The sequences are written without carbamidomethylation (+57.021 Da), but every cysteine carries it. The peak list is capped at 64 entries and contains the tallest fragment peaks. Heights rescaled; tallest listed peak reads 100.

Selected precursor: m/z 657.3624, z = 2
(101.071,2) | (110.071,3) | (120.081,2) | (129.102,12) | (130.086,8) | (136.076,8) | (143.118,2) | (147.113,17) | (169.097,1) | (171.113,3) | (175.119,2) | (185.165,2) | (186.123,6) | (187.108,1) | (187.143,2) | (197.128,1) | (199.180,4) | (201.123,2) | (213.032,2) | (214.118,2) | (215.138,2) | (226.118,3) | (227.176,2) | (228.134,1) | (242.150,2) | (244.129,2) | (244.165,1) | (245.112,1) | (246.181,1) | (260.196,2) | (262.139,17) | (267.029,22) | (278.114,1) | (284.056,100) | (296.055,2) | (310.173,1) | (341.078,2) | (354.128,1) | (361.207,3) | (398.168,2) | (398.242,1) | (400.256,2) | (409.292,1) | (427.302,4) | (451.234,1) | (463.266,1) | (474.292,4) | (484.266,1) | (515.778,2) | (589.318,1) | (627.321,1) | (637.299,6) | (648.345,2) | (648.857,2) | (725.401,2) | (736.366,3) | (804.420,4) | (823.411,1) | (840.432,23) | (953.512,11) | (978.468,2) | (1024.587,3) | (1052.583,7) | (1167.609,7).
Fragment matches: y1 +K (147.113), y2 +D (262.139), y3 +V (361.207), y4 +L (474.292), y5 +D (589.318), b2 +NV (214.118), b4 +NR (484.266), b6 +LQ (725.401), b7 +D (840.432), b8 +L (953.512), b9 +V (1052.583), b10 +D (1167.609), y1-H2O (129.102), y1-NH3 (130.086), y2-H2O (244.129), y2-NH3 (245.112), b7-NH3 (823.411), a2 (186.123), a9 (1024.587), Imm-Q (101.071)
Proposed peptide: NVNRLQDLVDK
Estimated confidence: 99%
Mods: none
Molecular formula: C55H96N18O19
Precursor error: +0.3 ppm
Share of listed intensity explained: 38%
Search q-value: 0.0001
Measured neutral mass: 1312.710 Da
Order taken from the database: N1-V2, N3-R4, L5-Q6

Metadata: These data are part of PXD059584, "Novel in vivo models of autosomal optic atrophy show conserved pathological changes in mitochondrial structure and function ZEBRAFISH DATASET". The analysed material came from Danio rerio. The sample: material: larval heads. The sample was digested using trypsin. The instrument was Q Exactive. The peak lists were processed by MaxQuant, which moves fragments of known charge to their 1+ m/z.